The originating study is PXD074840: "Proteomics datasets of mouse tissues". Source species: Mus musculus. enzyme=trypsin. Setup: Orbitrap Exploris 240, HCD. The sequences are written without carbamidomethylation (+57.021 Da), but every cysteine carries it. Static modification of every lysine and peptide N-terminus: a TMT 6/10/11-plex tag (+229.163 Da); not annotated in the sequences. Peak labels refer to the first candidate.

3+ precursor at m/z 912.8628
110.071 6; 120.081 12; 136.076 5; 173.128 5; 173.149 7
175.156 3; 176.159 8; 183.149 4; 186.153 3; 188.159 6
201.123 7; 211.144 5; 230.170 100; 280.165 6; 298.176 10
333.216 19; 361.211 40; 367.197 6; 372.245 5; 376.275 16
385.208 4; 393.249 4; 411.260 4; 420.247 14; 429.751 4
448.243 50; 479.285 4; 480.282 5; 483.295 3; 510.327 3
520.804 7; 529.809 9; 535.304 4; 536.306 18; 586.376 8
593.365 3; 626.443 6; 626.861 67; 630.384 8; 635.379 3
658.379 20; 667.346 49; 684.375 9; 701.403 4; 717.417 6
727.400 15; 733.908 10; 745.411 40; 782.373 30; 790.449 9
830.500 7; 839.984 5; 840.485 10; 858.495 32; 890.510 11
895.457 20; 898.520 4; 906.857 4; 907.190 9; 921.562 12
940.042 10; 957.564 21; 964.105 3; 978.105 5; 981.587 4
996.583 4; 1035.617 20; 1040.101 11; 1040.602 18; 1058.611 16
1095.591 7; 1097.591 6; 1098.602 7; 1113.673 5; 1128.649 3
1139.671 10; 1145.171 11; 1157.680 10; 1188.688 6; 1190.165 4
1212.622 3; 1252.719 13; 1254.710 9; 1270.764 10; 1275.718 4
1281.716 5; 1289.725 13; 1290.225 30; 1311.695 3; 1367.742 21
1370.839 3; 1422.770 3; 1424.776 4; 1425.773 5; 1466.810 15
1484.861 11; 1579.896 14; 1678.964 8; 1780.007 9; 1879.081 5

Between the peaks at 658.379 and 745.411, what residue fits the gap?
The spacing comes out at 87.032. That corresponds to serine (S), residue mass 87.032.

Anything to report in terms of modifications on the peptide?
No reportable modification.

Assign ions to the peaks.
230.17	whole tag
626.86	y6++
448.24	b2
667.35	y3
361.21	b1
745.41	b5
858.50	b6
782.37	y4
1367.74	y7
957.56	b7
1035.62	b15++
895.46	y5
658.38	b4
333.22	a1
536.31	y2
1040.60	b8-H2O
1058.61	b8
376.28	y1
1466.81	y8
727.40	b5-H2O
420.25	a2
1579.90	y9
1252.72	y6
921.56	b13++
1484.86	b12
1145.17	y16++
890.51	y11++
1040.10	y14++
1157.68	b9
840.49	b6-H2O
1270.76	b10
298.18	int. SPL
1139.67	b9-H2O
940.04	y12++
733.91	y8++
1780.01	y11
790.45	y9++
684.38	y7++
907.19	parent-NH3+++
630.38	a4
586.38	int. DKI
1678.96	y10
830.50	a6
201.12	int. LS
717.42	a5
280.17	int. SPL-H2O
1188.69	y17++
211.14	int. PL
839.98	y10++
978.11	b14++
1879.08	y12
173.13	int. LS-CO
906.86	parent-H2O+++
996.58	y13++
411.26	int. PLSI
385.21	int. SPLS
183.15	int. PL-CO
701.40	int. DKID
510.33	int. PLSIV

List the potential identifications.
1. MSPLSIVTVLVDKIDMCK, 0.99

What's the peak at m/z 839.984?
m/z 839.984 is labelled y10++, which refers to the last 10 residues (VLVDKIDMCK), charge 2+.

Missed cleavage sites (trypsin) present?
1, C-terminal to K13.